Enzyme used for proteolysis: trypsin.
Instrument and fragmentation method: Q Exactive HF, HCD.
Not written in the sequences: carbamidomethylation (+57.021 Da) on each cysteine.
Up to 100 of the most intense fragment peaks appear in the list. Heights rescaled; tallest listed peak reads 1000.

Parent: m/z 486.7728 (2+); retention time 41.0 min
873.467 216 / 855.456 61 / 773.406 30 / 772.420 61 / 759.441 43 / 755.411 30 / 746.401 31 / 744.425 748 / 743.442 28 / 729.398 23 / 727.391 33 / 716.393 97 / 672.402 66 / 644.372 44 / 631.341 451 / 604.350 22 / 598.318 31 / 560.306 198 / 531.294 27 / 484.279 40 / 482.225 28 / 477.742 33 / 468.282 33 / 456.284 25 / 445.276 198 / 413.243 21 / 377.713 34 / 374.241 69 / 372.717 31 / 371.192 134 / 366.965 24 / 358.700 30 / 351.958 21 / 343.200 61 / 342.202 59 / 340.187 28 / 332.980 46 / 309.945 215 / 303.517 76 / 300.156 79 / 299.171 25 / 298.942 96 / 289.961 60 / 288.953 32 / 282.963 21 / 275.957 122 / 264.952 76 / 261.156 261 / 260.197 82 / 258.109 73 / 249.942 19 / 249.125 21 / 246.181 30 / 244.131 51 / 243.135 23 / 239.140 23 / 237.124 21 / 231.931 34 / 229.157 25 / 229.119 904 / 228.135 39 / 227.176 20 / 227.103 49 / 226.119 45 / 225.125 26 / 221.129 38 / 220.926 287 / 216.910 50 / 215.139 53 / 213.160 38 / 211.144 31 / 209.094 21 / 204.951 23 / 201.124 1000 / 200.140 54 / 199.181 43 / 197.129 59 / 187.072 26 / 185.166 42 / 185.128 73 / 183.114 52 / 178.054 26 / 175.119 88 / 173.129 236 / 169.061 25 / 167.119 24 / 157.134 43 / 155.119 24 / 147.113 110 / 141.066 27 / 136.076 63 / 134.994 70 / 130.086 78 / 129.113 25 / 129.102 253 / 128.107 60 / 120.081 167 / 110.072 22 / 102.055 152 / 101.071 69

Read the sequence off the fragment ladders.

Precursor neutral mass is 971.531 Da (m/z 486.7728, charge state 2+).

For the y series, read from the C-terminus and start from water plus a proton (19.018):
y1 147.113: +128.095 = K
y2 261.156: +114.043 = N
y3 374.241: +113.085 = L/I
y4 445.276: +71.035 = A
y5 560.306: +115.030 = D
y6 631.341: +71.035 = A
y7 744.425: +113.084 = L/I
y8 873.467: +129.042 = E
From the end of the y ladder to the whole peptide (MH+): 99.07 = V

b series, read from the N-terminus, starting from a proton (1.007):
b2 229.119: +228.112 = a mass that would fit D + L/I, or E + V, or M + P
b3 342.202: +113.083 = L/I
b4 413.243: +71.041 = A

VEIADALNK is the matched peptide, and its calculated mass is 971.529 Da. Caveat: nothing in these steps tells L from I.

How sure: confident, 99%
Fragment matches:
  147.113 y1
  261.156 y2
  374.241 y3
  445.276 y4
  560.306 y5
  631.341 y6
  744.425 y7
  372.717 y7++
  873.467 y8
  229.119 b2
  342.202 b3
  413.243 b4
  129.102 y1-H2O
  130.086 y1-NH3
  244.131 y2-NH3
  727.391 y7-NH3
  855.456 y8-H2O
  201.124 a2
  157.134 internal IA-CO
  185.128 internal IA
  187.072 internal AD
  200.140 internal LN-CO
  215.139 internal EI-CO
  225.125 internal EI-H2O
  228.135 internal LN
  243.135 internal EI
  258.109 internal ADA
  299.171 internal ALN
  300.156 internal IAD
  371.192 internal IADA
  102.055 imm(E)